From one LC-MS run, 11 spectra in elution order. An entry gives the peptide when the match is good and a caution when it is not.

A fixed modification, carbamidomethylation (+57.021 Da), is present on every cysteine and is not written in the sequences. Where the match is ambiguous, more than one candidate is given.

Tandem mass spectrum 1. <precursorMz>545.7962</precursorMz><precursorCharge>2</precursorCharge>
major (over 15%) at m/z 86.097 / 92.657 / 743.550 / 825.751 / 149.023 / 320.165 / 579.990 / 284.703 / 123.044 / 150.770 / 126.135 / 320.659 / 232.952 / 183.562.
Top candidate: RYQM[+15.9949]VIHK
Confidence in the match: 60%
Ions assigned: 86.10 imm(L/I), 320.17 b2

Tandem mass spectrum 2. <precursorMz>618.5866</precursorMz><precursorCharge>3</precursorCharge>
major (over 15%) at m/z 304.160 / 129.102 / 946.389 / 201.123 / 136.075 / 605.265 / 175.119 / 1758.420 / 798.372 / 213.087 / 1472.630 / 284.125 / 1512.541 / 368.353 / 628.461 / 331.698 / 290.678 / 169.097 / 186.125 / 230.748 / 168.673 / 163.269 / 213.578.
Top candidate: APPGDEEGFDYNEEER
Confidence in the match: 60%
Ions assigned: 136.08 imm(Y), 169.10 b2, 175.12 y1, 304.16 y2

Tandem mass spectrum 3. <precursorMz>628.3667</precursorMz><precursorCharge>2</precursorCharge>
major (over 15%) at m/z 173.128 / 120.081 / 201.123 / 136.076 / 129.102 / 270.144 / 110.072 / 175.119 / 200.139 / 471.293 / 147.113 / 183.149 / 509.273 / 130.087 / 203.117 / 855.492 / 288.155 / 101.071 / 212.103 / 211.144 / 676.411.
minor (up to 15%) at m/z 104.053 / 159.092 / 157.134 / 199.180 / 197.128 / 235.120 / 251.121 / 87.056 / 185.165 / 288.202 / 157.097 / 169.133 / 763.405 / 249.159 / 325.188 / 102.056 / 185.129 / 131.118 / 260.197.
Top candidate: TVSLPLSSPNIK
Confidence in the match: 99%
Ions assigned: 87.06 imm(N), 129.10 y1-H2O, 130.09 y1-NH3, 147.11 y1, 173.13 a2, 201.12 b2, 260.20 y2, 270.14 b3-H2O, 288.16 b3, 325.19 int(PNI), 471.29 y4, 855.49 y8

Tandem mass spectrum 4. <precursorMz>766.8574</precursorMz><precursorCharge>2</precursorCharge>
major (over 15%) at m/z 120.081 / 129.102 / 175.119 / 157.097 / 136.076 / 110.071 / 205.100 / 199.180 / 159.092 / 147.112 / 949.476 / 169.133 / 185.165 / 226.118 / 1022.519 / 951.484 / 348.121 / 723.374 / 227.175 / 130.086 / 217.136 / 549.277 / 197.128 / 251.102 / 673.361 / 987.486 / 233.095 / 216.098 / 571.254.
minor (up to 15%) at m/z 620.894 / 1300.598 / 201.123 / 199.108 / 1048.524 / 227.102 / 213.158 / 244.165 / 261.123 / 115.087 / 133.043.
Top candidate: TMDYAEVSNTFVR
Confidence in the match: 99%
Ions assigned: 120.08 imm(F), 136.08 imm(Y), 175.12 y1, 205.10 a2, 233.10 b2, 348.12 b3, 723.37 y6, 951.48 y8, 1022.52 y9, 1300.60 y11

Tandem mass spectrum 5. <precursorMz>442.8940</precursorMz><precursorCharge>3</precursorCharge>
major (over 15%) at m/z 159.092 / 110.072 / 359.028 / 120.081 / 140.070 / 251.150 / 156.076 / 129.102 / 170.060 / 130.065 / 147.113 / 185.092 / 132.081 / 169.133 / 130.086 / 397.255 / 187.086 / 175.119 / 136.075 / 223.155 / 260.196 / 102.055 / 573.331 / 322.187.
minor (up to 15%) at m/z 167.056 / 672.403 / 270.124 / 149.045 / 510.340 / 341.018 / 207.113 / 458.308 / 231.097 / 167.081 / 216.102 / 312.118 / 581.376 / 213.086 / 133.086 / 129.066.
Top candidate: ETWEEAALHLK
Confidence in the match: 99%
Ions assigned: 102.06 a1, 110.07 imm(H), 129.10 y1-H2O, 130.09 y1-NH3, 147.11 y1, 159.09 imm(W), 213.09 b2-H2O, 231.10 b2, 260.20 y2, 322.19 int(ALH), 397.26 y3, 510.34 y4, 581.38 y5

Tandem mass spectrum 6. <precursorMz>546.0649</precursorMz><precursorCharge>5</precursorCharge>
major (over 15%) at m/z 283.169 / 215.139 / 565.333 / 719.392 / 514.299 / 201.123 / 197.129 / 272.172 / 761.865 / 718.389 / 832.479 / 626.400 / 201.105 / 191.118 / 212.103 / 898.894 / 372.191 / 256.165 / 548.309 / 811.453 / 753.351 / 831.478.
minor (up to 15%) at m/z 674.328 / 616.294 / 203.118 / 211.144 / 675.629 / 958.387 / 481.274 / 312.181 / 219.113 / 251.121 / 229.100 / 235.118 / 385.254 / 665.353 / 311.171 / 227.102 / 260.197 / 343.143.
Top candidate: ELFALKPMNCPGHCLMFDHRPR
Confidence in the match: 90%
Ions assigned: 191.12 int(FA-CO), 201.11 int(PM-CO), 215.14 a2, 219.11 int(FA), 229.10 int(PM), 272.17 y2, 283.17 y4(2+), 343.14 int(PMN), 372.19 b3-H2O, 548.31 y4-NH3, 565.33 y4, 616.29 y9(2+), 675.63 y16(3+), 753.35 y12-NH3(2+), 761.87 y12(2+), 898.89 y14(2+)

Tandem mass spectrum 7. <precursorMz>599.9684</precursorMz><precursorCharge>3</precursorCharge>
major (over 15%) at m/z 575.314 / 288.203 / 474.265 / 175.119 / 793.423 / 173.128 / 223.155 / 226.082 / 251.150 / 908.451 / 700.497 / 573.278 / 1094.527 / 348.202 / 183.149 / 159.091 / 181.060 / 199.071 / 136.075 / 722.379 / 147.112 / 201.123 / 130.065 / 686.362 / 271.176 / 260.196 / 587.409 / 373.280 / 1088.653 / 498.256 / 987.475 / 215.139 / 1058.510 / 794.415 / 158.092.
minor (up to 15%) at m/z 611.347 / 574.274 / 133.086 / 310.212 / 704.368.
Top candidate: ENPIHIWDAFTGELR
Confidence in the match: 99%
Ions assigned: 158.09 y1-NH3, 159.09 imm(W), 175.12 y1, 223.16 int(IH-CO), 226.08 b2-H2O, 251.15 int(IH), 271.18 y2-NH3, 288.20 y2, 348.20 int(PIH), 474.27 y4, 573.28 b5-H2O, 575.31 y5, 686.36 b6-H2O, 704.37 b6, 722.38 y6, 793.42 y7, 908.45 y8, 987.48 b8-H2O, 1058.51 b9-H2O, 1094.53 y9

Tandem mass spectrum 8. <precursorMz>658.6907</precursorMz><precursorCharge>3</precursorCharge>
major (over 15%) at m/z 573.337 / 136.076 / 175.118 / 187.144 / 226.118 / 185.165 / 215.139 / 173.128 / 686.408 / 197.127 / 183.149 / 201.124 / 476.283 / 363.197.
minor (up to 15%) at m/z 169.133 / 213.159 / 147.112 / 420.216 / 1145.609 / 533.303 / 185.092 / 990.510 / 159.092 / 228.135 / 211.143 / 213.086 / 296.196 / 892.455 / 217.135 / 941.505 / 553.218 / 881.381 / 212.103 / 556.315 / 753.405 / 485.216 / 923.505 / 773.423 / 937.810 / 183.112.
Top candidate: VISTDLSIADCLLPITSR
Confidence in the match: 90%
Ions assigned: 175.12 y1, 185.17 a2, 213.16 b2, 363.20 y3, 476.28 y4, 556.32 y5-NH3, 573.34 y5, 686.41 y6, 1145.61 y10

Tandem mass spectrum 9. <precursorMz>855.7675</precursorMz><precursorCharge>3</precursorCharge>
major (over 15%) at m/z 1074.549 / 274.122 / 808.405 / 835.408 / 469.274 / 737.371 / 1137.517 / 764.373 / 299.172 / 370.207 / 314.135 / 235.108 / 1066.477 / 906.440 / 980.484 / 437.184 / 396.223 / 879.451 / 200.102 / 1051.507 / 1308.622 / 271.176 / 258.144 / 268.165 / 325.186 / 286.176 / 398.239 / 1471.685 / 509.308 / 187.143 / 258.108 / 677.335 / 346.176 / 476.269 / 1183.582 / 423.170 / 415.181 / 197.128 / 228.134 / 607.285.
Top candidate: AGAVVAVPTDTLYGLACAASCSAALR
Confidence in the match: 90%
Ions assigned: 200.10 b3, 228.13 int(GAV), 268.17 int(AVP), 271.18 y2-NH3, 299.17 b4, 314.14 int(PTD), 398.24 b5, 415.18 int(PTDT), 469.27 b6, 677.34 y6, 764.37 y7, 835.41 y8, 906.44 y9, 1066.48 y10, 1137.52 y11, 1183.58 y23(2+)

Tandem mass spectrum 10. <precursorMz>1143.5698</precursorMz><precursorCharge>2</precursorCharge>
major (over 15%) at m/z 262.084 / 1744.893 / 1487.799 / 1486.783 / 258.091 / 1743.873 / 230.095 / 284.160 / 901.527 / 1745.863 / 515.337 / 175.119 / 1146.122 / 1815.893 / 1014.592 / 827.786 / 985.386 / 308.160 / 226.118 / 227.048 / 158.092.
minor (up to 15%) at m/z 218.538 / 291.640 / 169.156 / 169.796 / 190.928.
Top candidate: TCLPAPCPSSSNISLWNILR
Confidence in the match: 90%
Ions assigned: 158.09 y1-NH3, 175.12 y1, 230.10 int(PC-CO), 258.09 int(PC), 262.08 b2, 515.34 y4, 901.53 y7, 1014.59 y8, 1486.78 y13, 1487.80 y13+i, 1743.87 y15

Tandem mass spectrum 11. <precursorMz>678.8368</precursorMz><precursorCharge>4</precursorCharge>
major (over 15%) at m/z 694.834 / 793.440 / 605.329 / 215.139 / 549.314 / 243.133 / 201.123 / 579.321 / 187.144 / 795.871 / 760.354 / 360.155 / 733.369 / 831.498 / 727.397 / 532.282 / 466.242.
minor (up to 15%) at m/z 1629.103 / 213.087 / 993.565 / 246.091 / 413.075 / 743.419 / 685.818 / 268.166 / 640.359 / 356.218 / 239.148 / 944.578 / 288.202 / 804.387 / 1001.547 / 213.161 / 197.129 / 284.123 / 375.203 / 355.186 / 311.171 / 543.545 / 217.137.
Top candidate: VGATHIVTGHNADDMAETVLMNFLR
Confidence in the match: 90%
Ions assigned: 201.12 int(VT), 213.16 int(IV), 246.09 int(MN), 288.20 y2, 311.17 b4-H2O, 375.20 int(NFL), 466.24 b5, 549.31 y4, 579.32 b6, 694.83 b14(2+), 760.35 b15(2+), 793.44 y6, 795.87 b16(2+), 804.39 y14-H2O(2+), 993.57 y8

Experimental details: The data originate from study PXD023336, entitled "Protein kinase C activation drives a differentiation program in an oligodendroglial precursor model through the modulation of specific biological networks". Origin (species): Homo sapiens. Experimental condition: strain: MO3.13 oligodendroglial cell line; material: cells; treatment: untreated control; medium: DMEM high glucose with 10% FBS. Enzyme used for proteolysis: trypsin. The spectra come from Q Exactive, and fragmentation was by HCD.